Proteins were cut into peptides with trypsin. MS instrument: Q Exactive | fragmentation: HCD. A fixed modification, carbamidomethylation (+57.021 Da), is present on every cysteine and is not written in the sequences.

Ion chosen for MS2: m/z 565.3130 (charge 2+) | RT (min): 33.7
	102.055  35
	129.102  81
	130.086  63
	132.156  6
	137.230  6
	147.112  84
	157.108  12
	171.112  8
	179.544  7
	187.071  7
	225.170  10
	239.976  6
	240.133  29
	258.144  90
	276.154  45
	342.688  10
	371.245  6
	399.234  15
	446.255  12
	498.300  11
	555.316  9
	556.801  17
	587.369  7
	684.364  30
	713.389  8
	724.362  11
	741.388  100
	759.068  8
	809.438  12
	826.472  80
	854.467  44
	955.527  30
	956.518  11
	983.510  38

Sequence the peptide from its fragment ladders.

The precursor m/z of 565.3130 at charge 2+ translates to a neutral mass of 1128.611 Da.

Beginning at water plus a proton (19.018), read the y ions from the C-terminus:
y1 147.112: +128.094 = K
y2 276.154: +129.042 = E
y4 446.255: +170.101 = a gap (could be A + V, or G + L/I, in either order)
Final y -> MH+: 683.36 = unidentified residues

We read the b series from the N-terminus, starting from a proton (1.007):
b ion 399.234: +398.227 = unidentified residues
b ion 498.300: +99.066 = V
b ion 555.316: +57.016 = G
b ion 684.364: +129.048 = E
b ion 741.388: +57.024 = G
b ion 854.467: +113.079 = L/I
b ion 983.510: +129.043 = E
From the end of the b ladder to the whole peptide (MH+, less water): 128.10 = K

The steps fix [398.227]VGEGLEK, where a mass stands for residues that they leave open. Mass does not tell L from I, so L stands for either.

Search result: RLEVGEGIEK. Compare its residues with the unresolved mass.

398.227: RLE, 398.228 by calculation
Whole peptide: calculated 1128.614 Da, measured 1128.611.

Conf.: secure
Annotated peaks: 147.112 -> y1 | 276.154 -> y2 | 446.255 -> y4 | 399.234 -> b3 | 498.300 -> b4 | 555.316 -> b5 | 684.364 -> b6 | 342.688 -> b6++ | 741.388 -> b7 | 854.467 -> b8 | 983.510 -> b9 | 129.102 -> y1-H2O | 130.086 -> y1-NH3 | 258.144 -> y2-H2O | 713.389 -> y7-H2O | 724.362 -> b7-NH3 | 371.245 -> a3 | 826.472 -> a8 | 556.801 -> p-NH3++ | 171.112 -> int. GI | 187.071 -> int. GE | 102.055 -> imm(E)